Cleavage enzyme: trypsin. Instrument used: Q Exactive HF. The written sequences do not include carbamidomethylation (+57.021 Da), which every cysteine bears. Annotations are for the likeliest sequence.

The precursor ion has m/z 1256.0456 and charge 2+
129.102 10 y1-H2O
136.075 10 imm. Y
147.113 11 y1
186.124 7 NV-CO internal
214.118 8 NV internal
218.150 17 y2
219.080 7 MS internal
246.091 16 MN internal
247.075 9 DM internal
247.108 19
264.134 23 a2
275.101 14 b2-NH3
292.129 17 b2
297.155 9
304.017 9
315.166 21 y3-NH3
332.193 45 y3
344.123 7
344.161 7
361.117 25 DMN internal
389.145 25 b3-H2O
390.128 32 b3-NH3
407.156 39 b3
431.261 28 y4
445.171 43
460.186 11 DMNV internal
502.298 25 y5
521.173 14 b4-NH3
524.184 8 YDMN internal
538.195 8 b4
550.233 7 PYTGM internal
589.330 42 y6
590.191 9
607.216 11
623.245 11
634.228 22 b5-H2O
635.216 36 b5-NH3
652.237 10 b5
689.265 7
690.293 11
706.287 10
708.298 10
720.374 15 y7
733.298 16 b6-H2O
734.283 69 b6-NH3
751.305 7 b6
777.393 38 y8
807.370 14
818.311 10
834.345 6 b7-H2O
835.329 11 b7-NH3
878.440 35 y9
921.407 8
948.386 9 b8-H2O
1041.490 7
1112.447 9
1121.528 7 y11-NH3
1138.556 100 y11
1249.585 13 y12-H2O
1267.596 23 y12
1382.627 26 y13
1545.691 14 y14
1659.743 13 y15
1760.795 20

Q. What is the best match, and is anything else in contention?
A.
#1 QYDMNVTNYDEPYTGMSAVNAK [99%]

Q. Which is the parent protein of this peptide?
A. Response regulator receiver domain protein (HCCG_01577, A0ABN0BE47), residues 18 to 39; number of other genes with the same peptide: 1.